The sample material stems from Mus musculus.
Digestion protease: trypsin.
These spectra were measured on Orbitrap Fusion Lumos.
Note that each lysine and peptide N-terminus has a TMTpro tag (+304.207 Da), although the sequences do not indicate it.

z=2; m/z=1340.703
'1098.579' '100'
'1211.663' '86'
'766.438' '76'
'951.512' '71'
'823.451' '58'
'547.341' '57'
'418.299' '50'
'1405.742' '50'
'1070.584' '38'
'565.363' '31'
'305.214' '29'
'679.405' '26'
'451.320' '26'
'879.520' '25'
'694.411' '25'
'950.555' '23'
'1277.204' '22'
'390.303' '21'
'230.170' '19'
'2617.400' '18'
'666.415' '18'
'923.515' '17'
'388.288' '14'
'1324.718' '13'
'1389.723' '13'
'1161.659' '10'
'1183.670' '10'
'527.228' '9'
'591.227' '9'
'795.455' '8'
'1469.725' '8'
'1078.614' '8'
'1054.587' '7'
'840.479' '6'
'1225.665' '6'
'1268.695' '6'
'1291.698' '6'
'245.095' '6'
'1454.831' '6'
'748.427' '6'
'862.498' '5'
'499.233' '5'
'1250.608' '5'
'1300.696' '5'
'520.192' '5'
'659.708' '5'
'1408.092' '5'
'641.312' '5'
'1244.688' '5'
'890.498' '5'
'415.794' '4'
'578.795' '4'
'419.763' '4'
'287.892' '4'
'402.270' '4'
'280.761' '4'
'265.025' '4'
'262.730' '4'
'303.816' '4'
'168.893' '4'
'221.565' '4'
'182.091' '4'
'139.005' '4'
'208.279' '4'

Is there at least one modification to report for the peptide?
Yes (oxidation on M9 and oxidation on M10).

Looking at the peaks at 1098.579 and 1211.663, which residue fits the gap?
A gap of 113.084 fits leucine or isoleucine (L/I), residue mass 113.084.

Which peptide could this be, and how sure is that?
* IEFEQFLPM[Oxidation]M[Oxidation]QAISNNK	0.99

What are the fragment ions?
245.095 int. PM[Oxidation] | 305.214 cleaved tag | 390.303 a1 | 418.299 b1 | 451.320 y1 | 520.192 int. PM[Oxidation]M[Oxidation]Q | 547.341 b2 | 565.363 y2 | 591.227 int. PM[Oxidation]M[Oxidation]QA | 666.415 a3 | 679.405 y3 | 694.411 b3 | 748.427 y4-18 | 766.438 y4 | 795.455 a4 | 823.451 b4 | 862.498 y5-17 | 879.520 y5 | 923.515 a5 | 950.555 y6 | 951.512 b5 | 1070.584 a6 | 1078.614 y7 | 1098.579 b6 | 1161.659 y8-64 | 1183.670 a7 | 1211.663 b7 | 1291.698 b8-17 | 1405.742 y10-64

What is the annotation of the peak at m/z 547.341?
m/z 547.341 is due to b2, that is, the first 2 residues (IE), charge 1+.

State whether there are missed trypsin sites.
Missed cleavages: none.

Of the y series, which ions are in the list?
y1, y2, y3, y4, y5, y6 and y7.

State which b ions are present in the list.
b1, b2, b3, b4, b5, b6 and b7.